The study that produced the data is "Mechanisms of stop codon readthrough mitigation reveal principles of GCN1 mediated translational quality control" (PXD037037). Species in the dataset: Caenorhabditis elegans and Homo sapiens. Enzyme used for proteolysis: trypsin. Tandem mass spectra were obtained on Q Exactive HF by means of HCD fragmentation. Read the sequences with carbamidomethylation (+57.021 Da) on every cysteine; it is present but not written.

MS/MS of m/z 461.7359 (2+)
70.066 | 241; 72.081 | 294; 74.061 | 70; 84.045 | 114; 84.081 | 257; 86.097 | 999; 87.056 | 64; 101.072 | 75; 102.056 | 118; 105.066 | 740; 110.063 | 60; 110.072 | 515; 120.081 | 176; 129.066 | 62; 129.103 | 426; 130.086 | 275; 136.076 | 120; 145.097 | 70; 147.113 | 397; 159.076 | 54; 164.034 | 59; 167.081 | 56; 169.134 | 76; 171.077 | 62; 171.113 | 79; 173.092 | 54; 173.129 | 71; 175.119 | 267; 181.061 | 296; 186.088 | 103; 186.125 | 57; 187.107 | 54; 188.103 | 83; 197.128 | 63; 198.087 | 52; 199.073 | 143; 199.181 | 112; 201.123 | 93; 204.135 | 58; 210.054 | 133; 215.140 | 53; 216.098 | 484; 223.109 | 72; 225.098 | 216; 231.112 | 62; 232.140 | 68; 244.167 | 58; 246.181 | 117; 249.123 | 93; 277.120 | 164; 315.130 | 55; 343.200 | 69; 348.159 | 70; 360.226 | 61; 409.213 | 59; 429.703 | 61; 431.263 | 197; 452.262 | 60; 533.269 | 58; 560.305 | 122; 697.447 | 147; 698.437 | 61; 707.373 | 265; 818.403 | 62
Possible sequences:
  SQFEANVK 0.99
Modified residues: none | Theoretical neutral mass: 921.4556 Da | Error: +1.8 ppm | Backbone bonds with an ion: 6 of 7 | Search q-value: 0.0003 | Source protein: Protein containing ALS2cr12 (ALS2CR12) signature (pals-6, O45258) | Neutral mass: 921.457 Da | Order taken from the database: S1-Q2
Interpreted peaks: 147.113 -> y1, 246.181 -> y2, 360.226 -> y3, 431.263 -> y4, 560.305 -> y5, 707.373 -> y6, 216.098 -> b2, 129.103 -> y1-H2O, 130.086 -> y1-NH3, 343.200 -> y3-NH3, 818.403 -> y7-NH3, 409.213 -> y7-H2O^2, 198.087 -> b2-H2O, 199.073 -> b2-NH3, 188.103 -> a2, 315.130 -> int. EAN, 348.159 -> int. FEA, 72.081 -> immonium V, 84.045 -> immonium E-H2O, 84.081 -> immonium K-NH3, 87.056 -> immonium N, 101.072 -> immonium Q, 102.056 -> immonium E, 120.081 -> immonium F